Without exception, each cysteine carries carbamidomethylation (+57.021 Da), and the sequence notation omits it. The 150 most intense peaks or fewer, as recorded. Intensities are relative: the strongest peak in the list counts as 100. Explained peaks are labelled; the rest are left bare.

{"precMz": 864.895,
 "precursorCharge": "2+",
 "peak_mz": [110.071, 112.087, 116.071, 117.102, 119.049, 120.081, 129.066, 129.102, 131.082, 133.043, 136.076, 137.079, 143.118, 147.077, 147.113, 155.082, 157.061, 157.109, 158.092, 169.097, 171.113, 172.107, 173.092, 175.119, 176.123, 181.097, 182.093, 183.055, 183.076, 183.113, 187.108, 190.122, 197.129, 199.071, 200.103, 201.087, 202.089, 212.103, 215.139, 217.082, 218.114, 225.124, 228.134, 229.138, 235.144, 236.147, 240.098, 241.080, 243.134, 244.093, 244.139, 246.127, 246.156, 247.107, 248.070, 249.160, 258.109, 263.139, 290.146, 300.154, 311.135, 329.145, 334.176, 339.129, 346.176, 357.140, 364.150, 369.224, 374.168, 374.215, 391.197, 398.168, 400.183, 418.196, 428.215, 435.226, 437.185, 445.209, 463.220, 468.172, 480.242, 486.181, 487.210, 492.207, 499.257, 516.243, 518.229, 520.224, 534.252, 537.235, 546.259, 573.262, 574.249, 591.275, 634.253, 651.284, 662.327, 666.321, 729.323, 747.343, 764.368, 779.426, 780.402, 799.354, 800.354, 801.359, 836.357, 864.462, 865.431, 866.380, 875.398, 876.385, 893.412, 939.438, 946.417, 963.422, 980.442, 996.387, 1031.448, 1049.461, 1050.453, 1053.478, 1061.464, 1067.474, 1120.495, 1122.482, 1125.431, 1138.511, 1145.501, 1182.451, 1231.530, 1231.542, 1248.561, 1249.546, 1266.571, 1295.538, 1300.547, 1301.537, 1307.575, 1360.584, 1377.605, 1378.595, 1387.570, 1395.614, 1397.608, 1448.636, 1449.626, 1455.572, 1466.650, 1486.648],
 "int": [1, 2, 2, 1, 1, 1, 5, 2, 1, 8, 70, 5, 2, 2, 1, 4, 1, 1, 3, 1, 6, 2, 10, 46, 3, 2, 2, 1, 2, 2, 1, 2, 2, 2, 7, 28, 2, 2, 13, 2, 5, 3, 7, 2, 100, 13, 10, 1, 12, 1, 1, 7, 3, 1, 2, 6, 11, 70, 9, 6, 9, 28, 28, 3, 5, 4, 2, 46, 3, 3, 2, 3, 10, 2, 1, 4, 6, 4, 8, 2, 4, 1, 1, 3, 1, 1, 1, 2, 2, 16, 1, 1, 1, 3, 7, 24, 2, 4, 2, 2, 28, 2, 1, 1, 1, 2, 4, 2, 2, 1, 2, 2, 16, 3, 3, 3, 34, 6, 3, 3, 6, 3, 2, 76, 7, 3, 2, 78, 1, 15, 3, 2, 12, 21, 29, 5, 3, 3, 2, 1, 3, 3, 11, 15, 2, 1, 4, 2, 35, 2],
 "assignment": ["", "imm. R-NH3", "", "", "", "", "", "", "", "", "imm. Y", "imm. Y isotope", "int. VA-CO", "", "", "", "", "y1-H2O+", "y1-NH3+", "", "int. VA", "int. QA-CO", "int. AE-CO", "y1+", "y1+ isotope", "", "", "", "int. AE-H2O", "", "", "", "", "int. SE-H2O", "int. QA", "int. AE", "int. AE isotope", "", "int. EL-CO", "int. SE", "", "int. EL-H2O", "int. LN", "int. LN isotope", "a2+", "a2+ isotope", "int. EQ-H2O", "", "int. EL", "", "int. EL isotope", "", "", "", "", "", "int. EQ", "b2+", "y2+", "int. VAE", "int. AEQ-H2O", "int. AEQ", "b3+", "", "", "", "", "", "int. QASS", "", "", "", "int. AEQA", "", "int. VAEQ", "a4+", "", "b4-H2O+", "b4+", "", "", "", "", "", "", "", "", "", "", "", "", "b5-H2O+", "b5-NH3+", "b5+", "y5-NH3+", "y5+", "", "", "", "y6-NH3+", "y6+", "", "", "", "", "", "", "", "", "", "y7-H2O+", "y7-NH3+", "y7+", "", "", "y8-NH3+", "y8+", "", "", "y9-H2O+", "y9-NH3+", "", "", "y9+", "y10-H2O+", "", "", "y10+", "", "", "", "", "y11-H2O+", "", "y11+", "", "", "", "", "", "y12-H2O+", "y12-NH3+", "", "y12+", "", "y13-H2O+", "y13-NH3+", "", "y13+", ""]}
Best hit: YVAEQASSELNGW[+3.9949]DR [90%]
PTMs: oxidation to kynurenine on W13
Backbone bonds with an ion: 11 of 14
Protein: Protein disulfide-isomerase (LOC118272081, A0A9R0D8G2)
Position in protein: 467-481
Observed mass: 1727.775 Da

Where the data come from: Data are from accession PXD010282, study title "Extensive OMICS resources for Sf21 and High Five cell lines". Species in the dataset: Spodoptera frugiperda and Trichoplusia ni. The sample was digested using trypsin. The software merged each recognised isotope cluster into one peak at charge 1.